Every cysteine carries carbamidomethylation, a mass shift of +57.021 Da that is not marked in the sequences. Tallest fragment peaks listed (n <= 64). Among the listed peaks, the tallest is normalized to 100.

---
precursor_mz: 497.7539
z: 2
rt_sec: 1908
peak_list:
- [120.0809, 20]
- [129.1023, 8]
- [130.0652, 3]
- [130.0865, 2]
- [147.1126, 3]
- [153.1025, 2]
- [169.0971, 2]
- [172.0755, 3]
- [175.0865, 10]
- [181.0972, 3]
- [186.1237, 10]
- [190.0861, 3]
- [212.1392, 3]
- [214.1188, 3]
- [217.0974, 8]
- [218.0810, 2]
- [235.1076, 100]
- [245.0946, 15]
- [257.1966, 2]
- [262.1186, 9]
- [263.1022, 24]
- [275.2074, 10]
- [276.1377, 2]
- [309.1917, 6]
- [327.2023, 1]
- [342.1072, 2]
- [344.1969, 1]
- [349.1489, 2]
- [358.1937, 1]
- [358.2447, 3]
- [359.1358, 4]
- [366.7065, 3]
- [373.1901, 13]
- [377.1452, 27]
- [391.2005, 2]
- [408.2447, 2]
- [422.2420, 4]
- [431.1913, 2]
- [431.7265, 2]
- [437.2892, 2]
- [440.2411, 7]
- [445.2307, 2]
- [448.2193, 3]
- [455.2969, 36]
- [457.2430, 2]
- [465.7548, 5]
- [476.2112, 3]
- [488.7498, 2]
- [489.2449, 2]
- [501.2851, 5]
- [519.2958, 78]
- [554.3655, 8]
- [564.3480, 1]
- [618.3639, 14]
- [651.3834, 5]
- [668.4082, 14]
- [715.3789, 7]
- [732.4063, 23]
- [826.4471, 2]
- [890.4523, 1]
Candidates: {"DFNVPM(+15.99)KK": "99%"}
Precursor mass error: -2.1 ppm
Bond coverage: 7 of 7
Protein: Phosphoglycerate kinase 2 (PGK2, P07205)
Neutral mass: 993.493 Da
Residues whose order the peaks leave open: none
Ion assignments: y1+ = 147.1126 | y2+ = 275.2074 | y3+ = 422.2420 | y4+ = 519.2958 | y5+ = 618.3639 | y6+ = 732.4063 | y6++ = 366.7065 | y7++ = 440.2411 | b2+ = 263.1022 | b3+ = 377.1452 | b4+ = 476.2112 | y1-H2O+ = 129.1023 | y1-NH3+ = 130.0865 | y2-H2O+ = 257.1966 | y3-CH4SO+ = 358.2447 | y4-CH4SO+ = 455.2969 | y4-H2O+ = 501.2851 | y5-CH4SO+ = 554.3655 | y6-CH4SO+ = 668.4082 | y6-NH3+ = 715.3789 | y6-NH3++ = 358.1937 | y7-CH4SO++ = 408.2447 | y7-NH3++ = 431.7265 | b2-H2O+ = 245.0946 | b3-H2O+ = 359.1358 | a2+ = 235.1076 | a3+ = 349.1489 | a4+ = 448.2193 | precursor-CH4SO++ = 465.7548 | precursor-H2O++ = 488.7498 | precursor-NH3++ = 489.2449 | int. NV-CO = 186.1237 | int. NV = 214.1188 | int. FN = 262.1186 | int. M(+15.99)K = 276.1377 | int. PM(+15.99)K = 373.1901 | Imm-F = 120.0809

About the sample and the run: In terms of species, the sample is from Homo sapiens. Fragmented using HCD.